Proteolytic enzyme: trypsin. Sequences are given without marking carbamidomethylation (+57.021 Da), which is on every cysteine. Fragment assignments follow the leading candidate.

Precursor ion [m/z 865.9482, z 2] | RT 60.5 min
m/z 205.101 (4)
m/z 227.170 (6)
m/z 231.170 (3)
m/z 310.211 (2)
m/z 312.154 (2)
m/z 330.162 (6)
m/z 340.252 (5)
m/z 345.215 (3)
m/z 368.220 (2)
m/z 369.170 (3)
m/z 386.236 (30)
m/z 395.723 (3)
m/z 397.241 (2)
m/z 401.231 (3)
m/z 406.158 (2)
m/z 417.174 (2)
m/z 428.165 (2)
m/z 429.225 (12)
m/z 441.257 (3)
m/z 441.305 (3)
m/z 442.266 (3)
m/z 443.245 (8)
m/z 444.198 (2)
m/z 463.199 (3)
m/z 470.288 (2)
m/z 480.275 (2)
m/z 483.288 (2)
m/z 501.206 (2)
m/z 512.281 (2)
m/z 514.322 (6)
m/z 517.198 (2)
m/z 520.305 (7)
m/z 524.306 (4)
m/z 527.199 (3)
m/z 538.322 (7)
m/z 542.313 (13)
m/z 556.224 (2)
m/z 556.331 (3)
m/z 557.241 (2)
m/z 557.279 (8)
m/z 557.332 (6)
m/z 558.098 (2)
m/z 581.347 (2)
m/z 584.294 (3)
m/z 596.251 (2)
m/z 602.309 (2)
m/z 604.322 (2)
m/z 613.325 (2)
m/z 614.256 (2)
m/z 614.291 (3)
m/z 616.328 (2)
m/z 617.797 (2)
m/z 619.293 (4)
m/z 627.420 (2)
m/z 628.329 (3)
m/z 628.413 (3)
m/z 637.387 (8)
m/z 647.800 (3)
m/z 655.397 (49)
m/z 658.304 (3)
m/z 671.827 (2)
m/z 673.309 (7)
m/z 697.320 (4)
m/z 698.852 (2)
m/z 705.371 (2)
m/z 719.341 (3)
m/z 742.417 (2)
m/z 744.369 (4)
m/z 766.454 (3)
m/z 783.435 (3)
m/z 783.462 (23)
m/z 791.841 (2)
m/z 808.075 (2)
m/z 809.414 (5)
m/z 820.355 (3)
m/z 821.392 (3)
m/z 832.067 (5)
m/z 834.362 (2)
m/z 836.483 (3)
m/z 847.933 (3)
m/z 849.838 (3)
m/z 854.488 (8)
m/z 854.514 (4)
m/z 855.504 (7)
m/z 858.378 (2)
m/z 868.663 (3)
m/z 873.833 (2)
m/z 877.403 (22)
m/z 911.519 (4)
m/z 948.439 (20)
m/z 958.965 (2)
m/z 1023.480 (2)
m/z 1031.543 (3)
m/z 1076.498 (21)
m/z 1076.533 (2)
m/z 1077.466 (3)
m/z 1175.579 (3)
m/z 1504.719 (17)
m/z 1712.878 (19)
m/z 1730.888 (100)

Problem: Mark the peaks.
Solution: 386.236 -> y(4); 673.309 -> y(7); 877.403 -> y(9); 948.439 -> y(10); 1076.498 -> y(11); 1175.579 -> y(12); 1504.719 -> y(15); 809.414 -> y(16)^2; 441.305 -> b(4); 556.331 -> b(5); 655.397 -> b(6); 783.462 -> b(7); 854.488 -> b(8); 911.519 -> b(9); 538.322 -> b(5)-H2O; 637.387 -> b(6)-H2O; 836.483 -> b(8)-H2O; 1730.888 -> precursor; 312.154 -> internal LTD-H2O; 330.162 -> internal LTD; 443.245 -> internal LLTD

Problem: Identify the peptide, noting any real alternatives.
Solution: LLLTDVQAGFDGDPAAK (prob. 99%)

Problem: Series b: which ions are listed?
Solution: b4, b5, b6, b7, b8 and b9.

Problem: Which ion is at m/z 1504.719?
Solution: The ion observed at m/z 1504.719 is y(15). It represents the last 15 residues (LTDVQAGFDGDPAAK), charge 1+.